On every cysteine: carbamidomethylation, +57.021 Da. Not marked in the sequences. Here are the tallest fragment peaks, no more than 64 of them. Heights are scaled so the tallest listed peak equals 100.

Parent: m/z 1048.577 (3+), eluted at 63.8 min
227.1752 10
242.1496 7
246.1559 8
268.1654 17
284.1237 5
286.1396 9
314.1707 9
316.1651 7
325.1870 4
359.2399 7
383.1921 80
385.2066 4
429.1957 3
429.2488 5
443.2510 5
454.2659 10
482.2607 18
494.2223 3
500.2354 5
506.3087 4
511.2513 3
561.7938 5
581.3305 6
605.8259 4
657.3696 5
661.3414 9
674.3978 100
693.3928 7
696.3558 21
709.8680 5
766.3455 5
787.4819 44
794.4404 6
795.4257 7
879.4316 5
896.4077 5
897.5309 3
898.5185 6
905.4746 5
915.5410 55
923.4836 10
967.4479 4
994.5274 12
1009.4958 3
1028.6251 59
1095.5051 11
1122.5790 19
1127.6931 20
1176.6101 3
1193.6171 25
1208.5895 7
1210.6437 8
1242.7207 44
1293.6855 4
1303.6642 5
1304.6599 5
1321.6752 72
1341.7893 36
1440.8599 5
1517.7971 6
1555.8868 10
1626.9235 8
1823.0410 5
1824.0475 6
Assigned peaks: b(2) 227.18 | int IQ 242.15 | y(2) 246.16 | int PVA 268.17 | int VAD 286.14 | int DVV 314.17 | int PAF 316.17 | int QPV 325.19 | y(3) 359.24 | int PVAD 383.19 | int VADV 385.21 | int DVVD 429.20 | int LPAF 429.25 | b(4) 443.25 | int PVADV 482.26 | y(4) 506.31 | b(10)++ 561.79 | int PVADVV 581.33 | y(6)-NH3 657.37 | b(12)++ 661.34 | y(6) 674.40 | b(6) 693.39 | b(13)++ 709.87 | y(7) 787.48 | b(7) 794.44 | y(8)-NH3 898.52 | b(8)-H2O 905.47 | y(8) 915.54 | b(8) 923.48 | b(9) 994.53 | y(9) 1028.63 | b(10) 1122.58 | y(10) 1127.69 | b(11) 1193.62 | y(11) 1242.72 | a(12) 1293.69 | b(12)-H2O 1303.66 | b(12)-NH3 1304.66 | b(12) 1321.68 | y(12) 1341.79 | y(13) 1440.86 | b(14) 1517.80 | y(14) 1555.89 | y(15) 1626.92 | y(17) 1823.04 | y(17) M+1 1824.05
First choice: IITDIHTEAQAQPVADVVDVIQLPAFLAR
Confidence: almost certain, 99%
Next best: none
Modified residues: none | Molecular formula: C142H231N37O43 | Calculated monoisotopic mass: 3142.7026 Da | Explained intensity: 87% | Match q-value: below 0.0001 | From protein: 2-dehydro-3-deoxyphosphooctonate aldolase (kdsA, B6EHH9) | Species: Aliivibrio salmonicida | Precursor neutral mass: 3142.709 Da

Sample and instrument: Organism(s): Aliivibrio salmonicida LFI1238. Sample details: strain: LFI1238; medium: minimal medium with 1% beta-chitin as sole carbon source; time: mid-exponential phase. Digestion of the proteins employed trypsin. Which instrument and fragmentation? Q Exactive and HCD.